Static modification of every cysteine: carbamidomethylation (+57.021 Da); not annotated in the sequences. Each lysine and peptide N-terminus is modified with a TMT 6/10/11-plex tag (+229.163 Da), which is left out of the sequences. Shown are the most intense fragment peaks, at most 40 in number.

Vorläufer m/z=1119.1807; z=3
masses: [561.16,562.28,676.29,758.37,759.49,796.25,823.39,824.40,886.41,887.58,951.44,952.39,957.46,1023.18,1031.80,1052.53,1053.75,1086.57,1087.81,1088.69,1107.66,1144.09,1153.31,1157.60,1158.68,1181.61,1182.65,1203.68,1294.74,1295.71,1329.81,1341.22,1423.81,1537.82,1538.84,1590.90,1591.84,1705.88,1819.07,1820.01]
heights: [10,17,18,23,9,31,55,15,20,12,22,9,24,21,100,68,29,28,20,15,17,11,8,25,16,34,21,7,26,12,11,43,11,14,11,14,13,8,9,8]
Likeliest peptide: ANM(+15.99)PVQAEAGDNFDLNELETQFDEQER 0.99
Mods: oxidation on M3; Elemental formula: C138[13C]4H216N37[15N]O54S; Theoretical neutral mass: 3354.5149 Da; Precursor error: +1.6 ppm; Matched intensity: 80%; Bonds covered: 18 of 26; Protein: V-type proton ATPase subunit a (PAPYR_10425, A0ABQ8U8U1); Location: 83-109; Taxon: Paratrimastix pyriformis
Interpreted peaks:
  561.16 y4+
  676.29 y5+
  823.39 y6+
  951.44 y7+
  1052.53 y8+
  1181.61 y9+
  1294.74 y10+
  1423.81 y11+
  1537.82 y12+
  562.28 b3+
  758.37 b5+
  886.41 b6+
  957.46 b7+
  1086.57 b8+
  1157.60 b9+
  1329.81 b11+
  1590.90 b13+
  796.25 b13++
  1705.88 b14+
  1819.07 b15+
  1031.80 b17++
  759.49 b5+ isotope
  824.40 y6+ isotope
  887.58 b6+ isotope
  952.39 y7+ isotope
  1158.68 b9+ isotope
  1182.65 y9+ isotope
  1295.71 y10+ isotope
  1538.84 y12+ isotope
  1591.84 b13+ isotope
  1820.01 b15+ isotope

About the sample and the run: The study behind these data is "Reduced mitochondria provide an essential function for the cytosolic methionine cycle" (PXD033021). Source species: Paratrimastix pyriformis. Sample conditions: material: cells; tmt channels: differential centrifugation subcellular fractions (LOPIT). The digest was prepared with trypsin. Instrument: Orbitrap Fusion; fragmentation: CID. Fragment m/z values are accurate only to about 0.5.